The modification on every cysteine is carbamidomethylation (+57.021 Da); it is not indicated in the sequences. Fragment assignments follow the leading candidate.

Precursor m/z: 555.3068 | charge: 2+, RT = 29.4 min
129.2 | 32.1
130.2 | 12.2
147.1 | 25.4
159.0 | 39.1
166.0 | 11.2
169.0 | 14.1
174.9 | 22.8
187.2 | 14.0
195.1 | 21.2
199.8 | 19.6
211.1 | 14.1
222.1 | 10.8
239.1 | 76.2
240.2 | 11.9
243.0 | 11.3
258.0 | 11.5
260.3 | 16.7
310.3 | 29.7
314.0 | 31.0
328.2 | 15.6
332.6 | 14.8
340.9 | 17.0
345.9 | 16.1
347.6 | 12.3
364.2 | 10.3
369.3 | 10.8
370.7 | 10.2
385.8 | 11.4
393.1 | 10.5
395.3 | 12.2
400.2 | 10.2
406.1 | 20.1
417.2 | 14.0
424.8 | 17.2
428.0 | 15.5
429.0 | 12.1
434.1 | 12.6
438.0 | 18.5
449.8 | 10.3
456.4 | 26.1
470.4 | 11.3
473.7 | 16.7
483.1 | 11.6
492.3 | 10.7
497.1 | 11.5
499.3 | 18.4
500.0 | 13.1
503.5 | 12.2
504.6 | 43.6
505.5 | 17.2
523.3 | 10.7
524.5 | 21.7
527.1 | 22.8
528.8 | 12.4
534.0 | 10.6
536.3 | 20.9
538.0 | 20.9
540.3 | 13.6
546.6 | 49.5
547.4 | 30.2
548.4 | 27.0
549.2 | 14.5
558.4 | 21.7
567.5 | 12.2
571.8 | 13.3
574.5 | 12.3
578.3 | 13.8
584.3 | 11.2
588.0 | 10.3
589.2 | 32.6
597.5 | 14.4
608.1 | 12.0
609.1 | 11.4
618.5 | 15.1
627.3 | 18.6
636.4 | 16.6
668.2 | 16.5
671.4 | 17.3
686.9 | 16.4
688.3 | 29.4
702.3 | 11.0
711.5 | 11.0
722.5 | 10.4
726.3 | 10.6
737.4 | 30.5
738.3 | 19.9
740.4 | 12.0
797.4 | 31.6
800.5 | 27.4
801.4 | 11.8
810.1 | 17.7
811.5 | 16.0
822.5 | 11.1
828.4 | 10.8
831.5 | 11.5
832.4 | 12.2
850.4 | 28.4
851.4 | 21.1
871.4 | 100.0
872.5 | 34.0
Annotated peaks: 147.1 -> y1 +K; 260.3 -> y2 +L; 558.4 -> y5 +ANI; 800.5 -> y7 +NQ; 871.4 -> y8 +A; 239.1 -> b2 +TH; 737.4 -> b7; 850.4 -> b8 +I; 129.2 -> y1-H2O; 406.1 -> b4-H2O; 832.4 -> b8-H2O; 211.1 -> a2; 546.6 -> prec-H2O^2; 801.4 -> y7+i; 872.5 -> y8+i
Call: THANQANILK
Probability correct: 99%
Formula: C47H80N16O15 | Monoisotopic mass: 1108.5989 Da | Bond coverage: 6 of 9 | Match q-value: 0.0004 | Protein: At4g34412 (At4g34412, Q6NMZ4) | Protein positions: 135-144 | Residues the ladder does not order: T1-H2, N4-Q5, A6-N7

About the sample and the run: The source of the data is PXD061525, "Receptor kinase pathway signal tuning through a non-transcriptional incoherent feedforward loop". Biological source: Arabidopsis thaliana. Cleavage enzyme: trypsin. MS used: Orbitrap Fusion. Fragment tolerance: 0.5 m/z.